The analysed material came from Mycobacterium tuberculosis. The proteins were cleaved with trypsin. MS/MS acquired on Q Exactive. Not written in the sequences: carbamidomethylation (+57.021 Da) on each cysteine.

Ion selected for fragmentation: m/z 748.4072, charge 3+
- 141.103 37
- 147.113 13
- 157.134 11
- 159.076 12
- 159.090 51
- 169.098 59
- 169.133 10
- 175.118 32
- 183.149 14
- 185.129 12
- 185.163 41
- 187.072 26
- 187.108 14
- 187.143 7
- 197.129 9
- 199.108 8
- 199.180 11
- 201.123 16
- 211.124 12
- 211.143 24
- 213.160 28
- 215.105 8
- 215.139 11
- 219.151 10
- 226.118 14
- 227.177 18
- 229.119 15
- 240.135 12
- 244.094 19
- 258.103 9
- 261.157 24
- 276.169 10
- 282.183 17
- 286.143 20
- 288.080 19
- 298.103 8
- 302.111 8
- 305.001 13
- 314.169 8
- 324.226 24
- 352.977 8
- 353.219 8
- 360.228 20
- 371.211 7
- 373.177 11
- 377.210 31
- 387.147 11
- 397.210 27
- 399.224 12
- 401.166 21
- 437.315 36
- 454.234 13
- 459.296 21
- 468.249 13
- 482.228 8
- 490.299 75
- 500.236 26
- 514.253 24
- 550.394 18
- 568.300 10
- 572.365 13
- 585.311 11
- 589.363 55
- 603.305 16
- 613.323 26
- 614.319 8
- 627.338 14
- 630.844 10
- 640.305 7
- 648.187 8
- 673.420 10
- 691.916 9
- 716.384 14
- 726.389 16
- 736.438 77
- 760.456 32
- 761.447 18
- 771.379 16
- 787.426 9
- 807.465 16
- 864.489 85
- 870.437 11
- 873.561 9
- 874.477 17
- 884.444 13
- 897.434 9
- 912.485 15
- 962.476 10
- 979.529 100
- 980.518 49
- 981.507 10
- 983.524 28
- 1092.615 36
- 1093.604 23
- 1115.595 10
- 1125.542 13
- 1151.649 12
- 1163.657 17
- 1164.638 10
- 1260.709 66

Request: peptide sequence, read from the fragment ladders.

The precursor has m/z 748.4072 and charge 3+, which gives a neutral mass of 2242.200 Da.

Beginning at water plus a proton (19.018), read the y ions from the C-terminus:
y1 175.118: +156.100 = R
y2 276.169: +101.051 = T
y3 377.210: +101.041 = T
y4 490.299: +113.089 = L/I
y5 589.363: +99.064 = V
y6 736.438: +147.075 = F
y7 807.465: +71.027 = A
y8 864.489: +57.024 = G
y9 979.529: +115.040 = D
y10 1092.615: +113.086 = L/I
y11 1163.657: +71.042 = A
y12 1260.709: +97.052 = P
End of the y ladder to MH+: 982.50 = a gap (residues unknown)

Stepping through the b ions from the N-terminus, beginning from a proton (1.007):
b2 213.160: +212.153 = a gap that could be L/I + V
b? 500.236: +287.076 = a gap (residues unknown)
b? 613.323: +113.087 = L/I
b? 726.389: +113.066 = L/I
b? 912.485: +186.096 = W
b? 983.524: +71.039 = A

That gives {212.153}{287.076}LLWAPALDGAFVLTTR; these steps do not settle the rest. Mass does not tell L from I, so L stands for either.

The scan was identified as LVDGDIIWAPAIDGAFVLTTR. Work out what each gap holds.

LV weighs 212.152, for the gap of 212.153.
DGD weighs 287.075, for the gap of 287.076.
Peptide mass: 2242.200 Da (calculated).

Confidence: secure
Interpreted peaks: internal AP-CO (141.103); internal AI-CO (157.134); Imm-W (159.090); internal AP (169.098); y1 (175.118); internal AI (185.129); a2 (185.163); internal VD-CO (187.108); internal LT-CO (187.143); internal LT-H2O (197.129); internal II-CO (199.180); internal DI-CO (201.123); b2 (213.160); internal VD (215.105); internal LT (215.139); internal II (227.177); internal DI (229.119); internal APA (240.135); internal DGA (244.094); y2 (276.169); internal PAI (282.183); internal GDI (286.143); internal APAI (353.219); internal FVL (360.228); internal IWA (371.211); y3 (377.210); internal PAID (397.210); internal GDII (399.224); internal DGDI (401.166); internal PAIDG (454.234); b5-H2O (482.228); y4 (490.299); b5 (500.236); y5 (589.363); b6 (613.323); y12 2+ (630.844); b7 (726.389); y6 (736.438); y7 (807.465); y8 (864.489); b8 (912.485); y9-NH3 (962.476); y9 (979.529); b9 (983.524); y10 (1092.615); y11 (1163.657); y12 (1260.709)